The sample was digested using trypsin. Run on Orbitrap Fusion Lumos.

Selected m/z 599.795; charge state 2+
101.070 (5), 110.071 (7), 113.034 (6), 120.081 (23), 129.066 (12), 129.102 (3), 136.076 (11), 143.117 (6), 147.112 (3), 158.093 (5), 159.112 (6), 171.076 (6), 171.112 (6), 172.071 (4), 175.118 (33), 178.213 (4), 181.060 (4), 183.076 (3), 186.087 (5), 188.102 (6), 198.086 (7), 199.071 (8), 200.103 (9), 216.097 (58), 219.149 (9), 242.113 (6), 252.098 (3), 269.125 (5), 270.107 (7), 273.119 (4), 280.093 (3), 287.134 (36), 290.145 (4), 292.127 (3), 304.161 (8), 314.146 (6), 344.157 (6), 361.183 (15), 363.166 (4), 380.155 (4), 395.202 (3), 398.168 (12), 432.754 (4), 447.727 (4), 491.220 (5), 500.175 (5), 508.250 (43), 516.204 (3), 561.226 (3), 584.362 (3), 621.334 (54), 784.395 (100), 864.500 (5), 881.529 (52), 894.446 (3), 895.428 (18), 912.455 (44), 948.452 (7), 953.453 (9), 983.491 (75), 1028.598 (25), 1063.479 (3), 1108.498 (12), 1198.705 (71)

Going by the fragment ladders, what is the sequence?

The neutral mass of the precursor (m/z 599.795, 2+) is 1197.575 Da.

We read the y series from the C-terminus, starting from water plus a proton (19.018):
y1 175.118: +156.100 = R
y2 290.145: +115.027 = D
y3 361.183: +71.038 = A
y4 508.250: +147.067 = F
y5 621.334: +113.084 = L/I
y6 784.395: +163.061 = Y
y7 912.455: +128.060 = Q
y8 983.491: +71.036 = A
Step from the last y ion to MH+: 215.09 = a gap (could be N + T, or Q + S, in either order)

With a proton (1.007) as the starting point, the b ladder from the N-terminus reads:
b2 216.097: +215.090 = a gap (could be N + T, or Q + S, in either order)
b3 287.134: +71.037 = A

So far the sequence reads [215.090]AQYLFADR, with masses in place of the unread parts. Read L as L or I.

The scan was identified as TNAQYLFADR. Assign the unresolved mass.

Gap 215.090 -> TN (215.091)
Its calculated mass is 1197.578 Da, and the precursor gives 1197.575.

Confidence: 99%
Identified fragments: 101.07 immonium Q; 120.08 immonium F; 136.08 immonium Y; 158.09 y1-NH3; 175.12 y1; 186.09 int(NA); 188.10 a2; 198.09 b2-H2O; 199.07 b2-NH3; 200.10 int(AQ); 216.10 b2; 269.13 b3-H2O; 270.11 b3-NH3; 273.12 y2-NH3; 287.13 b3; 290.15 y2; 292.13 int(QY); 314.15 int(NAQ); 344.16 y3-NH3; 361.18 y3; 363.17 int(AQY); 398.17 b4-NH3; 447.73 y7-H2O++; 491.22 y4-NH3; 508.25 y4; 561.23 b5-NH3; 621.33 y5; 784.40 y6; 894.45 y7-H2O; 895.43 y7-NH3; 912.46 y7; 983.49 y8